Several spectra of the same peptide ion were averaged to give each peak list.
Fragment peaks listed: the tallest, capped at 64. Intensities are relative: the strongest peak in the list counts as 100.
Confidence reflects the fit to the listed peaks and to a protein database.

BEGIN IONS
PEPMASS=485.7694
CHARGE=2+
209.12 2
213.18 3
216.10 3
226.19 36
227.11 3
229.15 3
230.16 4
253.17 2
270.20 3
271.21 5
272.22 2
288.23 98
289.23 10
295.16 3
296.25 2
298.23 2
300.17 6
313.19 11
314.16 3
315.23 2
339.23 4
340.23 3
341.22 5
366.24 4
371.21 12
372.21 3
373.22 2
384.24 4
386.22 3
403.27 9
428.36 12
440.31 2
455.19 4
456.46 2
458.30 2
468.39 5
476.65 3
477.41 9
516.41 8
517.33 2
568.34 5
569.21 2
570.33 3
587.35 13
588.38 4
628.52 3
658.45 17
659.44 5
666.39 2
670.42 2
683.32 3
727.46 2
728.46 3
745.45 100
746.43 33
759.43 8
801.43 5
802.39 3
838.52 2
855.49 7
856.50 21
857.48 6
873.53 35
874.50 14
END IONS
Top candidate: PQSAAIDLR
Match probability: 99%
Also possible: none in contention
Mods: none
Formula: C41H71N13O14
Intensity explained: 80%
Peak identities: {"288.23": "y2", "403.27": "y3", "516.41": "y4", "587.35": "y5", "658.45": "y6", "745.45": "y7", "873.53": "y8", "226.19": "b2", "313.19": "b3", "384.24": "b4", "455.19": "b5", "568.34": "b6", "683.32": "b7", "270.20": "y2-H2O", "271.21": "y2-NH3", "386.22": "y3-NH3", "570.33": "y5-NH3", "727.46": "y7-H2O", "728.46": "y7-NH3", "855.49": "y8-H2O", "856.50": "y8-NH3", "428.36": "y8-H2O^2", "209.12": "b2-NH3", "295.16": "b3-H2O", "366.24": "b4-H2O", "666.39": "b7-NH3", "517.33": "y4+i", "569.21": "b6+i", "588.38": "y5+i", "659.44": "y6+i", "746.43": "y7+i", "857.48": "y8-NH3+i", "874.50": "y8+i"}

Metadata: The sample analysed here came from Escherichia coli. Peptides were fragmented with HCD. Fragment masses are of low resolution, good to about 0.5 m/z.